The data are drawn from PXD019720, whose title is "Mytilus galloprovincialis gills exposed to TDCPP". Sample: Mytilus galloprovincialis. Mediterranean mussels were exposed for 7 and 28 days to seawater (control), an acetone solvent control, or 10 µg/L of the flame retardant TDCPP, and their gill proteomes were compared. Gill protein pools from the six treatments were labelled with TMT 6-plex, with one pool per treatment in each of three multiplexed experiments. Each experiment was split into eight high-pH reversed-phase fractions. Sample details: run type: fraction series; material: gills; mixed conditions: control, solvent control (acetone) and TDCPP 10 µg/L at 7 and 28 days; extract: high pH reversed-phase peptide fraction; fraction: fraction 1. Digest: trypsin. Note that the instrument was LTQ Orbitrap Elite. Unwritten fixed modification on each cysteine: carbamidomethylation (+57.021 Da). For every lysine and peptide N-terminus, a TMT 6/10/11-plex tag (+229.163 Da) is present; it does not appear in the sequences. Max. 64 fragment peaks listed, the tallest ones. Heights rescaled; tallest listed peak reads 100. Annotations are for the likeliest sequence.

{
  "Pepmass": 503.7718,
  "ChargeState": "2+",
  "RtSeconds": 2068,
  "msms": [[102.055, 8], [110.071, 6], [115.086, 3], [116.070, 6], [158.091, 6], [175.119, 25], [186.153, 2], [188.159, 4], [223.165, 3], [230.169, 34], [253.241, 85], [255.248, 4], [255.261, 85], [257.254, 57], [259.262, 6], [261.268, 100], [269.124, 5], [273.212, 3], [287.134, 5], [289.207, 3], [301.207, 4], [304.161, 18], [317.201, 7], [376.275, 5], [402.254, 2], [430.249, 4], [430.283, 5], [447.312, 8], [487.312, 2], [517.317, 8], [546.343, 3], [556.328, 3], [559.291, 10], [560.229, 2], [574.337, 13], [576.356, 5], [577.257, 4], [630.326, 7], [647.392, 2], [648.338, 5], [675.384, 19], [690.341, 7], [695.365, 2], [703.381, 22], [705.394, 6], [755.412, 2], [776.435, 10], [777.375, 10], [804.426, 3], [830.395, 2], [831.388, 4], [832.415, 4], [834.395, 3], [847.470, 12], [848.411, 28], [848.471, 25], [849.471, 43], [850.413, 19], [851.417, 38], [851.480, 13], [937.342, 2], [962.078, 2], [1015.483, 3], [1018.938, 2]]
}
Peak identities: 102.055 Imm-E, 158.091 y1-NH3+, 175.119 y1+, 230.169 whole tag, 287.134 y2-NH3+, 289.207 a1+, 304.161 y2+, 317.201 b1+, 430.283 b2+, 517.317 b3+, 546.343 a4+, 556.328 b4-H2O+, 560.229 y5-NH3+, 574.337 b4+, 577.257 y5+, 675.384 a5+, 690.341 y6+, 703.381 b5+, 804.426 a6+, 832.415 b6+
First choice: SLSGEER - 95%
Chemical formula: C38[13C]4H72N11[15N]O16
Calculated monoisotopic mass: 1005.5294 Da
Error: -0.3 ppm
Matched intensity: 23%
Bond coverage: 6 of 6
Organism: Mytilus galloprovincialis
Residues whose order the peaks leave open: none